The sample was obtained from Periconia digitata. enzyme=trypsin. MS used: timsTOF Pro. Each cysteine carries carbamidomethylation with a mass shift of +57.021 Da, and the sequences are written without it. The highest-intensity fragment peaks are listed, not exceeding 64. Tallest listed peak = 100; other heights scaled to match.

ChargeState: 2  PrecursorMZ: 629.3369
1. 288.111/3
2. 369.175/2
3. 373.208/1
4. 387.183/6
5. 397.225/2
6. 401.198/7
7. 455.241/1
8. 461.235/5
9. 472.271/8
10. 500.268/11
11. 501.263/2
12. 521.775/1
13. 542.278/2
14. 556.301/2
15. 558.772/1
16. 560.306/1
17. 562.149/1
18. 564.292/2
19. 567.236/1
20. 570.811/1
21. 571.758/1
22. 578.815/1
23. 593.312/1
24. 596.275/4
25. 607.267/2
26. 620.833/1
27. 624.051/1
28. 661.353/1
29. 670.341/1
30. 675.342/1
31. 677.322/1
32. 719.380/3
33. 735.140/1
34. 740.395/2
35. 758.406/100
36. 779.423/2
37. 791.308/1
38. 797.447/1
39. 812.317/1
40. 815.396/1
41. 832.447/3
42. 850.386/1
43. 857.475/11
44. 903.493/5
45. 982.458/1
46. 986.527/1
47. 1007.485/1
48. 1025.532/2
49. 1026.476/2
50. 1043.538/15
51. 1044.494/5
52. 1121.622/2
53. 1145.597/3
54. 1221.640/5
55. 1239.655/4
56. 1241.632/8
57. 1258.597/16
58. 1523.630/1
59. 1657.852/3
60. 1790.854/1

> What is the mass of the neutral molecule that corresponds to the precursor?
Multiplying (m/z − 1.00728) by 2 gives a neutral mass of 1256.659 Da.

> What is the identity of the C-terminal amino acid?
Arginine, R.

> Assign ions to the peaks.
387.183 → int. TGEV
401.198 → b4+
461.235 → y4+
472.271 → a5+
500.268 → b5+
560.306 → y5+
564.292 → y11-NH3++
620.833 → prec-NH3++
661.353 → y6+
740.395 → y7-H2O+
758.406 → y7+
779.423 → b8-H2O+
797.447 → b8+
857.475 → y8+
986.527 → y9+
1025.532 → y10-H2O+
1043.538 → y10+

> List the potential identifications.
LTGEVPTVGQTR - 99%

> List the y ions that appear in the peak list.
y4, y5, y6, y7, y8, y9 and y10.